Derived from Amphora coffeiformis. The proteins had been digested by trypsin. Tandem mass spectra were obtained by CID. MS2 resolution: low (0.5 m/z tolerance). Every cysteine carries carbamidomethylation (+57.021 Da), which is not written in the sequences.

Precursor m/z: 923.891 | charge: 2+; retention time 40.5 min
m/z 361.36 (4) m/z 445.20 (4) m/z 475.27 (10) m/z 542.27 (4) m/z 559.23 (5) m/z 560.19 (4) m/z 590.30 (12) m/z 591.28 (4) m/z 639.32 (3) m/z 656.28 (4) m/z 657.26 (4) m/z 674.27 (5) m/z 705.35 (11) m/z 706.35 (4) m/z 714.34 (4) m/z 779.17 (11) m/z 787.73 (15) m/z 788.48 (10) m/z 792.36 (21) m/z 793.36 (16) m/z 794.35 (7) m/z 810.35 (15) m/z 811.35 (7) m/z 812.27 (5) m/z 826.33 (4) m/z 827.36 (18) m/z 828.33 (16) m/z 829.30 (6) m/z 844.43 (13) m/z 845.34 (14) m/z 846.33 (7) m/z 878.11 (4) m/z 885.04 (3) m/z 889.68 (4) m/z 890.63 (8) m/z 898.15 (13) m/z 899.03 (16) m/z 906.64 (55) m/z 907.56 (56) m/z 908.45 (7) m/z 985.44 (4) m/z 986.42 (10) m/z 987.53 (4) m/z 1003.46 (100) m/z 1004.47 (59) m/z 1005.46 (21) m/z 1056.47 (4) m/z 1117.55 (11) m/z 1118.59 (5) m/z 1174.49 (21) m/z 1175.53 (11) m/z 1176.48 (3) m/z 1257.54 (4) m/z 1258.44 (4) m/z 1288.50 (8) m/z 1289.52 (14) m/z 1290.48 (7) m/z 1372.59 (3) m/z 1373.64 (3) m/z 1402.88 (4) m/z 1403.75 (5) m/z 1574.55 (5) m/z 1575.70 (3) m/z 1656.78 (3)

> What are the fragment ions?
361.36: y3
475.27: y4
590.30: y5
705.35: y6
792.36: y7
906.64: y8
1003.46: y9
1117.55: y10
1174.49: y11
1288.50: y12
787.73: y15++
445.20: b4
559.23: b5
844.43: b8
1257.54: b12
1372.59: b13
985.44: y9-H2O
986.42: y9-NH3
542.27: b5-NH3
656.28: b6-NH3
826.33: b8-H2O
827.36: b8-NH3
591.28: y5 13C
706.35: y6 13C
987.53: y9-NH3 13C
1004.47: y9 13C
1118.59: y10 13C
1175.53: y11 13C
1373.64: b13 13C

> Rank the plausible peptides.
CLGNNNGNPNSDDNSVR
Certainty: confident, 99%

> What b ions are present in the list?
b4, b5, b8, b12 and b13.

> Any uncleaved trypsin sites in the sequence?
Count: 0.

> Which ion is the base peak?
mz=1003.46; ion=y9; description=the last 9 residues (PNSDDNSVR), charge 1+

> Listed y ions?
y3, y4, y5, y6, y7, y8, y9, y10, y11, y12 and y15.